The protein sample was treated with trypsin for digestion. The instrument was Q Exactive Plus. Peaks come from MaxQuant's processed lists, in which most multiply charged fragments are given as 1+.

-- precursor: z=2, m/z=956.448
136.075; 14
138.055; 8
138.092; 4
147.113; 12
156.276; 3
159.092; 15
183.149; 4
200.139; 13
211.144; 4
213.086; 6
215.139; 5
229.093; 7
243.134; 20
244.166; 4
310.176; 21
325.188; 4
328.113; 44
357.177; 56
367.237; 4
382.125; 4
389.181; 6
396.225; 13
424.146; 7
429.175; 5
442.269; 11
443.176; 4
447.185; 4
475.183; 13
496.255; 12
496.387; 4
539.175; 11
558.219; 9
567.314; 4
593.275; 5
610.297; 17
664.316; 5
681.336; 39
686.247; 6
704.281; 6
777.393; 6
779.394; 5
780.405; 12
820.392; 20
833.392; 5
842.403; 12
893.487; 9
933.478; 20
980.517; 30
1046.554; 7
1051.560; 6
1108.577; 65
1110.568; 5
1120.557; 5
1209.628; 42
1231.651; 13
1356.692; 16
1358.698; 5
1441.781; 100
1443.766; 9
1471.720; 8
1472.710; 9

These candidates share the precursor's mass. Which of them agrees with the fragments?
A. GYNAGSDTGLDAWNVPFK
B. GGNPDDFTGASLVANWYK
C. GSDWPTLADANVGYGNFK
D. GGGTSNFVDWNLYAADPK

Answer: B
Ion matches (b and y): 1 for A, 15 for B, 1 for C and 3 for D.

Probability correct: 99%
Interpreted peaks: Imm-Y (136.08); y1 (147.11); Imm-W (159.09); int PD (213.09); b3 (229.09); y2 (310.18); int PDD (328.11); b5-NH3 (424.15); int PDDF (475.18); y3 (496.26); b6-NH3 (539.18); y4-NH3 (593.28); y4 (610.30); y5 (681.34); b7-NH3 (686.25); y6 (780.41); y15-H2O(2+) (833.39); y15(2+) (842.40); y7 (893.49); y8 (980.52); y9 (1051.56); y10 (1108.58); y11 (1209.63); y12 (1356.69); y13 (1471.72)